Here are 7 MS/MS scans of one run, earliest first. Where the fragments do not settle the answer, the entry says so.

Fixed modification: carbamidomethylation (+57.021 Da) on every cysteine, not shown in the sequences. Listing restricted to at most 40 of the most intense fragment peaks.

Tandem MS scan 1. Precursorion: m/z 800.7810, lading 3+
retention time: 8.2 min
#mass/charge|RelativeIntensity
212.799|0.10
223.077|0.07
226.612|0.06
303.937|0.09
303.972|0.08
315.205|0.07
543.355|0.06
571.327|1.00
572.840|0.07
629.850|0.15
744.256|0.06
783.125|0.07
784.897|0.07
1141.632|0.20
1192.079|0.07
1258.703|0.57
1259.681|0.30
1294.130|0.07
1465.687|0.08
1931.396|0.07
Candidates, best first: not identified

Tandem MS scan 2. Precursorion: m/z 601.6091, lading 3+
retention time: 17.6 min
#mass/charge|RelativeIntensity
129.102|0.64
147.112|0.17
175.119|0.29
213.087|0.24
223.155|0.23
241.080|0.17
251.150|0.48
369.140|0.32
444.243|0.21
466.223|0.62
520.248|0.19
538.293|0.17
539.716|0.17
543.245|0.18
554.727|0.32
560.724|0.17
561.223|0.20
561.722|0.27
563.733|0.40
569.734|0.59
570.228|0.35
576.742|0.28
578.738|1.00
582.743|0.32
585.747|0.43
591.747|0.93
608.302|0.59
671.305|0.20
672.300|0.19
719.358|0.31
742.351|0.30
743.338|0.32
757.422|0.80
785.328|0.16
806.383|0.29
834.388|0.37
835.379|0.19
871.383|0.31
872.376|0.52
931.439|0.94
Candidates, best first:
1. QREEQAEPDGTEVADK isolated at M+1 (prob. 0.35)
2. QREEQ(+0.98)AEPDGTEVADK (prob. 0.35)
3. Q(+0.98)REEQAEPDGTEVADK (prob. 0.15)
Ions assigned (best match): 931.44 y9, 129.10 y1-H2O, 466.22 y9²⁺, 834.39 y8, 719.36 y7, 871.38 b7, 742.35 b6, 671.31 b5, 543.25 b4, 147.11 y1

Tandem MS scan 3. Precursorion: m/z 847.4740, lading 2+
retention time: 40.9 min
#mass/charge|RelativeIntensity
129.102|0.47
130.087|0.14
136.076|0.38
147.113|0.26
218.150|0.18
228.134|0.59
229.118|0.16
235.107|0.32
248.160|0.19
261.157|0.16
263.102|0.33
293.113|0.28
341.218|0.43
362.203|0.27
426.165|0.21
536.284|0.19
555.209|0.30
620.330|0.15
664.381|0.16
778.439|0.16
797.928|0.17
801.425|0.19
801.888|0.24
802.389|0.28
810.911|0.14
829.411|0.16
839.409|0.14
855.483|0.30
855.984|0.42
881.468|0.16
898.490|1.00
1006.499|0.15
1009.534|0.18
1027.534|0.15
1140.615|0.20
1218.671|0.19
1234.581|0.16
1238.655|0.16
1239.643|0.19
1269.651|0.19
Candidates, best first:
1. LNLLHSQNTGLLNQK isolated at M+1 (prob. 0.70)
2. something else (prob. 0.30)
Ions assigned: 228.13 b2, 129.10 y1-H2O, 341.22 b3, 147.11 y1, 1239.64 y11, 620.33 y11²⁺, 130.09 y1-NH3

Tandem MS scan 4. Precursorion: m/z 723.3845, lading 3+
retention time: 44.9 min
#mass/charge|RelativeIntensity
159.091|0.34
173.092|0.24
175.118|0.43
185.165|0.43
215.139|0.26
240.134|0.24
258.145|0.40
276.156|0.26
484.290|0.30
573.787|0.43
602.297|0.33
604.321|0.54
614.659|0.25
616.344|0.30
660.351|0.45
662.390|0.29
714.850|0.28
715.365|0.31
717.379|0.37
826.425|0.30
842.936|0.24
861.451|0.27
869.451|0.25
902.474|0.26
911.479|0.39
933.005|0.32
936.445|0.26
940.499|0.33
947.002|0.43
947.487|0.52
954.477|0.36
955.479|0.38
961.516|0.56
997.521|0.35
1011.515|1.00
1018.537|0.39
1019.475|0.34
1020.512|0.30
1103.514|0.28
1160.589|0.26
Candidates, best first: unassigned

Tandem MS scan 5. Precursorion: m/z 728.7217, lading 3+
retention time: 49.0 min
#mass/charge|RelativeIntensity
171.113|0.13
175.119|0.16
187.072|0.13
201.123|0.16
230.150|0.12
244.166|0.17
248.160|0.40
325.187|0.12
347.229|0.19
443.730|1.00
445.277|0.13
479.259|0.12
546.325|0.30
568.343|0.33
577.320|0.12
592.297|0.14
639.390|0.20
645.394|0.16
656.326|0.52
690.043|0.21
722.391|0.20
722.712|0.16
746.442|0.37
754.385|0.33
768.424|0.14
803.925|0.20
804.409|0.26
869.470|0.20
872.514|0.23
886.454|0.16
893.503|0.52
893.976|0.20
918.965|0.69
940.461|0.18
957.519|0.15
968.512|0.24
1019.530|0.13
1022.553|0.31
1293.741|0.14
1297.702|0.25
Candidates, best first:
1. DRFRVPDAPEQPVVTEVTK isolated at M+1 (prob. 0.90)
Modifications: none | Formula: C96H155N27O31 | Backbone bonds with an ion: 8 of 18 | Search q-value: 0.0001 | Protein's organism: Mus musculus
Ions assigned: 443.73 b7²⁺, 918.97 b16²⁺, 656.33 b11²⁺, 248.16 y2, 754.39 b13²⁺, 1297.70 y12, 872.51 y8, 690.04 y18³⁺, 722.39 precursor-H2O³⁺, 803.93 b14²⁺, 347.23 y3, 940.46 b8-NH3, 886.45 b7, 201.12 int VT, 722.71 precursor-NH3³⁺, 592.30 b10²⁺, 187.07 int DA, 230.15 y2-H2O, 577.32 y5, 325.19 int QPV

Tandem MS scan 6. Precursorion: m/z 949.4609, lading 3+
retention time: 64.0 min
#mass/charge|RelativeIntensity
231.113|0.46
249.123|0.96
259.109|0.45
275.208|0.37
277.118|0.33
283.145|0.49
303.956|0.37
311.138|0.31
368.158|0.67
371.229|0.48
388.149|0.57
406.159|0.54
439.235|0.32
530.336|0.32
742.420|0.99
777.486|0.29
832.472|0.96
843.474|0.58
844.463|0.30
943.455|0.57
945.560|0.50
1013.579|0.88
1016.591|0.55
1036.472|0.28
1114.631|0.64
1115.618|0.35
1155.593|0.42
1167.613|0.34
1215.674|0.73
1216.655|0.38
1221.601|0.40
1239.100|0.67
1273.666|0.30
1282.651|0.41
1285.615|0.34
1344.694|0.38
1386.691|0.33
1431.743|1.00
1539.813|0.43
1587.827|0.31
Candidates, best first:
1. EFEMSNLQSKIEDEQALGMQLQKK and a sodium ion in place of a proton (+21.982 Da), position not fixed by the fragments (prob. 0.40)
2. something else (prob. 0.60)
Ions assigned: 249.12 a2, 832.47 y7, 388.15 b3-H2O, 943.46 precursor-H2O³⁺, 1016.59 y9, 406.16 b3, 945.56 y8, 259.11 b2-H2O, 1155.59 y20²⁺, 275.21 y2, 277.12 b2, 1036.47 b18²⁺

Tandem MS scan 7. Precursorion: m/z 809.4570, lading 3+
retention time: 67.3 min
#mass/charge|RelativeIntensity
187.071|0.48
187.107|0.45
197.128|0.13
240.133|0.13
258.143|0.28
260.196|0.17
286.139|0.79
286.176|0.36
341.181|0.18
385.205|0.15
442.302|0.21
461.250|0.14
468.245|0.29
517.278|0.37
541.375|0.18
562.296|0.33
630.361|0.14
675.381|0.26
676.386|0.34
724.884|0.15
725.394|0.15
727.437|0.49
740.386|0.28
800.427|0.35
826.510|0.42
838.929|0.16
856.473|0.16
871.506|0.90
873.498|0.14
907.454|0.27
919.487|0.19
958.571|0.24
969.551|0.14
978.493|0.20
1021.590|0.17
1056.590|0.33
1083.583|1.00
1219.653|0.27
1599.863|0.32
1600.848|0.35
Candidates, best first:
1. GEVVSIKIPFSGKPDPVITWQK isolated at M+1 (prob. 0.90)
Modifications: none | Formula: C114H181N27O31 | Backbone bonds with an ion: 9 of 21 | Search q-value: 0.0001 | Protein's organism: Mus musculus
Ions assigned: 1083.58 y9, 871.51 y7, 286.14 b3, 187.07 b2, 187.11 int VS, 826.51 b8, 517.28 int PFSGK, 286.18 int VVS, 800.43 y14²⁺, 676.39 y5 iso1, 562.30 y4, 1599.86 y14, 258.14 a3, 675.38 y5, 442.30 int SIKI, 341.18 int KPD, 725.39 int PVITWQ, 385.21 b4, 461.25 y3, 197.13 int PV

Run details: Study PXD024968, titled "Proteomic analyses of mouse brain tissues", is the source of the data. The material is from Mus musculus. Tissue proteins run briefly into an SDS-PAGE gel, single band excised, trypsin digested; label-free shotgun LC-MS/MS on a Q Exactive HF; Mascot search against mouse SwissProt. Cleaved with trypsin. The mass spectrometer used was Q Exactive HF, with HCD as the fragmentation method.